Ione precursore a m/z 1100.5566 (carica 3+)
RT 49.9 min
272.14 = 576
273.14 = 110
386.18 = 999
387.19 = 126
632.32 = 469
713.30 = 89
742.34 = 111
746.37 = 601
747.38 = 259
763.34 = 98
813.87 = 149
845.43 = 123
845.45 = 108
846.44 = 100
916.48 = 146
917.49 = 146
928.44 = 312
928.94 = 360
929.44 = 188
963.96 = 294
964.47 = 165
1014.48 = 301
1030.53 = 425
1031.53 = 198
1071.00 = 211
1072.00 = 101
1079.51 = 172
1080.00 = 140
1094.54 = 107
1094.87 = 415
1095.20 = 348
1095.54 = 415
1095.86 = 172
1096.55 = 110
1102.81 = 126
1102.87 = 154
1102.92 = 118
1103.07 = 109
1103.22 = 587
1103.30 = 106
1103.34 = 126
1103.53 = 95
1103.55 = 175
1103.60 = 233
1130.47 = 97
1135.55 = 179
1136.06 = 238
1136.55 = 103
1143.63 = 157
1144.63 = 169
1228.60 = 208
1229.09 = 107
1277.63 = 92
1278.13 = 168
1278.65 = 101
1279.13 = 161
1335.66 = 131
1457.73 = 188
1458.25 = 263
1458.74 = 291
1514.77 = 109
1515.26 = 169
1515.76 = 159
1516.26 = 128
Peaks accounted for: y2 or b3 272.14 | y3 386.18 | y3 iso1 387.19 | y5 632.32 | y6 746.37 | y6 iso1 747.38 | y7 845.43 | y8 916.48 | b19++ 928.94 | b20++ 963.96 | b21++ 1014.48 | y9 1030.53 | y9 iso1 1031.53 | y21++ 1080.00 | parent-H2O+++ 1094.87 | b23++ 1136.06 | y10 1143.63 | b25++ 1228.60 | b26++ 1278.13 | b29++ 1457.73 | y29++ or b30++ 1514.77
Proposed sequence: AAEYMTHAPLGSLNSVGGVATEINAVNFVNPR [0.90]
Mods: none
Molecular formula: C144H227N41O46S
Theoretical neutral mass: 3298.6405 Da
Intensity explained: 47%
Cleavages seen: 11 of 31
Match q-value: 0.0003
Protein: Photosystem II CP43 reaction center protein (psbC, P05700)
Protein positions: 380-411
Neutral mass: 3298.648 Da
Order not fixed by the main ion series: A1-G11, S12-V19, F28-V29, N30-R32

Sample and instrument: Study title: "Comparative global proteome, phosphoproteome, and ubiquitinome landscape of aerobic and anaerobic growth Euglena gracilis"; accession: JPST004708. The origin of the sample is Euglena gracilis. The sample: strain: NIES-48; material: cells; treatment: aerobic; medium: nitrogen-free modified Cramer-Myers medium pH 3.5; extract: K-epsilon-GG ubiquitin remnant peptide enrichment; method: timsTOF HT, 60 min gradient, DDA. Protease: trypsin. Fragment tolerance: 0.5 m/z.